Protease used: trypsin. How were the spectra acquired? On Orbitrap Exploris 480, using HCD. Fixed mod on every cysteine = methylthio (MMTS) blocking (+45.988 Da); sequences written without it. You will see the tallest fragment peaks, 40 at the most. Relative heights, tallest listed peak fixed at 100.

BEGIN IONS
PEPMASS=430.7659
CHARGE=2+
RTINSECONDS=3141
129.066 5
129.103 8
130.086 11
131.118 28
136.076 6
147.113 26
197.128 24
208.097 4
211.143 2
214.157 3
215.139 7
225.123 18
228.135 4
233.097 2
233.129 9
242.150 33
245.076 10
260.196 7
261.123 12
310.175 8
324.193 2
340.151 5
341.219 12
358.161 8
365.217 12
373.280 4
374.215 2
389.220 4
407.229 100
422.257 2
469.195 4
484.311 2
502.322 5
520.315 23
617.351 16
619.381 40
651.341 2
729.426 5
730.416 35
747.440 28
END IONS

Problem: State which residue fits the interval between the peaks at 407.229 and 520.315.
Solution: The gap amounts to 113.086; the matching residue is leucine or isoleucine (L/I) at residue mass 113.084.

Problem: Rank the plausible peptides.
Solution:
* IQVLPYK	0.99

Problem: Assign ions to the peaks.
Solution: y1 147.11; y2 310.18; y3 407.23; y4 520.32; y5 619.38; y6 747.44; b2 242.15; b3 341.22; y1-H2O 129.10; y1-NH3 130.09; y3-H2O 389.22; y6-NH3 730.42; b2-NH3 225.12; b3-NH3 324.19; a2 214.16; precursor-NH3++ 422.26; LP internal 211.14; QV internal 228.14; PY-CO internal 233.13; PY internal 261.12; immonium Y 136.08

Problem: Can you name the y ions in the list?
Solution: y1, y2, y3, y4, y5 and y6.

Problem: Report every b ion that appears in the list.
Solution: b2 and b3.

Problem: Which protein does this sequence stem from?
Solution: Xaa-Pro aminopeptidase 1 (Xpnpep1, O54975), residues 263 to 269.